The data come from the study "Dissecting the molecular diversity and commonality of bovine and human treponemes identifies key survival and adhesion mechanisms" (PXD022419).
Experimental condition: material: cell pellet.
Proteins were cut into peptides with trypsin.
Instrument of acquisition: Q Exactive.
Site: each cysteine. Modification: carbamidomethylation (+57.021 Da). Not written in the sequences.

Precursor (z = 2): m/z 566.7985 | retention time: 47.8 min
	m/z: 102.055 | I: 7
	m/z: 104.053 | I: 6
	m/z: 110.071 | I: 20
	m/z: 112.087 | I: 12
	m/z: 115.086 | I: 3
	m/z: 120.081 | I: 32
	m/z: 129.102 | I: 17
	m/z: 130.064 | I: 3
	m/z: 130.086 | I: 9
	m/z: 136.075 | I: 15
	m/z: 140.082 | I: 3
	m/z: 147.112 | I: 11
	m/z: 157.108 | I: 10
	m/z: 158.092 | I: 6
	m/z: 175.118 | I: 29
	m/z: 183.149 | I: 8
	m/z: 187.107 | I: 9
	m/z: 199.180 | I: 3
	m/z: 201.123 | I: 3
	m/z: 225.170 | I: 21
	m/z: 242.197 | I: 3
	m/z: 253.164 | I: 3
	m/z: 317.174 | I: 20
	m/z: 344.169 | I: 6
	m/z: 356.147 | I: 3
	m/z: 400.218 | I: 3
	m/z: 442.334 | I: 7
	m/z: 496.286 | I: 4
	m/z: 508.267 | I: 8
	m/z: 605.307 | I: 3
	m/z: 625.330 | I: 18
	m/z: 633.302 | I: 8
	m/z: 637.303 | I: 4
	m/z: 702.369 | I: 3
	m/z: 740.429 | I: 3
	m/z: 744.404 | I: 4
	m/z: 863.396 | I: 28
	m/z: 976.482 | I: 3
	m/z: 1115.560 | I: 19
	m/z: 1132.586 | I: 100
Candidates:
- RIPEEFWR | 0.50
- RLPEEFWR | 0.50
These differ only by I and L, which have the same mass.
Fragment ions (best match):
imm(E): 102.055
imm(R-NH3): 112.087
imm(F): 120.081
y1-H2O: 157.108
y1-NH3: 158.092
y1: 175.118
a2: 242.197
b2-NH3: 253.164
y2-NH3: 344.169
b4: 496.286
y3: 508.267
b5: 625.330
y4: 637.303
y6: 863.396
y7: 976.482
p: 1132.586